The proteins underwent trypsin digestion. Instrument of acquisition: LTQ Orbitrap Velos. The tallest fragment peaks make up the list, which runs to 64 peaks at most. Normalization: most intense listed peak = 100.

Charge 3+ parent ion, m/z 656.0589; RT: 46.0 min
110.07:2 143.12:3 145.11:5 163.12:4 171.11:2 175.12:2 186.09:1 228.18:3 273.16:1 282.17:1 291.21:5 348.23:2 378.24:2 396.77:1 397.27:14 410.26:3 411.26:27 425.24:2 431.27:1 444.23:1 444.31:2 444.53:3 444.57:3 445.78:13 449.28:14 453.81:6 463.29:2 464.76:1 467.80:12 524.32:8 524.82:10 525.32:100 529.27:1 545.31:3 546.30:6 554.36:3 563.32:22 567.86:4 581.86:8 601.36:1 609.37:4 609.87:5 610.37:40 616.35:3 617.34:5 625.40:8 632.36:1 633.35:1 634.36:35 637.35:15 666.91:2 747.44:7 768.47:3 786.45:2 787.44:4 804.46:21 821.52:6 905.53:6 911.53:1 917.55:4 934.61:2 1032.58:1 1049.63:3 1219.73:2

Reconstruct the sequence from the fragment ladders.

Precursor record: m/z 656.0589 | charge 3+ | neutral mass 1965.155 Da.

The y ions, taken from the C-terminus, build up from water plus a proton (19.018):
y1 291.21: +272.19 = K(+144.10)
y2 348.23: +57.02 = G
y3 449.28: +101.05 = T
y4 563.32: +114.04 = N
y5 634.36: +71.04 = A
y6 747.44: +113.08 = L/I
y7 804.46: +57.02 = G
y8 917.55: +113.09 = L/I
y9 1032.58: +115.03 = D
Remaining mass between the last y ion and MH+: 933.58 = a gap of unknown composition

Take a proton (1.007) as the start and read the b series from the N-terminus:
b1 282.17: +281.16 = H with the terminal +144.10
b2 554.36: +272.19 = K(+144.10)
b3 625.40: +71.04 = A
b5 821.52: +196.12 = tentatively P + V, order unknown
b6 934.61: +113.09 = L/I
b7 1049.63: +115.02 = D
b9 1219.73: +170.10 = tentatively A + V, or G + L/I, order unknown

That gives (itraq4)-HK(itraq4)A<196.12>LDLGLANTGK(itraq4); these steps do not settle the rest. Read L as L or I.

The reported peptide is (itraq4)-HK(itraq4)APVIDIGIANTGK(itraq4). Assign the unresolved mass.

PV accounts for the 196.12 gap (calc. 196.121).
Calculated mass 1965.174 Da; observed 1965.155 Da.

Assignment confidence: 0.90
Peaks accounted for: 110.07 Imm-H, 143.12 int. IG-CO, 145.11 intact tag, 171.11 int. IG, 186.09 int. AN, 273.16 y4-H2O++, 282.17 b1, 291.21 y1, 348.23 y2, 411.26 b5++, 425.24 int. PVID, 431.27 y3-H2O, 449.28 y3, 467.80 b6++, 525.32 b7++, 545.31 y4-H2O, 546.30 y4-NH3, 554.36 b2, 563.32 y4, 581.86 b8++, 601.36 b9-H2O++, 610.37 b9++, 616.35 y5-H2O, 617.34 y5-NH3, 625.40 b3, 634.36 y5, 666.91 b10++, 747.44 y6, 786.45 y7-H2O, 787.44 y7-NH3, 804.46 y7, 821.52 b5, 917.55 y8, 934.61 b6, 1032.58 y9, 1049.63 b7, 1219.73 b9